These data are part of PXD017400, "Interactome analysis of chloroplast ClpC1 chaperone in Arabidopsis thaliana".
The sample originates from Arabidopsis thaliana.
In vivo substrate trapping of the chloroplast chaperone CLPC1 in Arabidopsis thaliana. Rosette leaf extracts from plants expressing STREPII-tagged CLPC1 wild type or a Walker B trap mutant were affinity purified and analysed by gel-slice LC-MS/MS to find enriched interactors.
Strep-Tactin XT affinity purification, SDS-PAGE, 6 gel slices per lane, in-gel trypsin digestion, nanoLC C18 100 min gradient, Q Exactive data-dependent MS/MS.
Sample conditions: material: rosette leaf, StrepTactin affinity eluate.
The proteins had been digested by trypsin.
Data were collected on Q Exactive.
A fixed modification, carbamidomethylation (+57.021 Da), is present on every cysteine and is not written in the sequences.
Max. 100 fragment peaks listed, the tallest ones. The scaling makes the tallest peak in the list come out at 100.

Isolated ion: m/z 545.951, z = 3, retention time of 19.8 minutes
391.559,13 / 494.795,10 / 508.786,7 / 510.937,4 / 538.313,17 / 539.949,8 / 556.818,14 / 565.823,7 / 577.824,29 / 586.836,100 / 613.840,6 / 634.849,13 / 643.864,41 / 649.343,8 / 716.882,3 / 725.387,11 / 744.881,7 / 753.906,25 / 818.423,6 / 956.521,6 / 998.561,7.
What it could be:
1) EGYNPSYGARPLRR - high
Calculated mass: 1634.8277 Da
Intensity explained: 79%
Bond coverage: 6 of 13
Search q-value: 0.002
Peptide ends: one end was not made by the enzyme
Explained peaks:
  494.80 y8++
  538.31 y9++
  539.95 precursor-H2O+++
  577.82 y10-H2O++
  586.84 y10++
  634.85 y11-H2O++
  643.86 y11++
  716.88 y12-NH3++
  725.39 y12++
  744.88 y13-H2O++
  753.91 y13++
  818.42 precursor++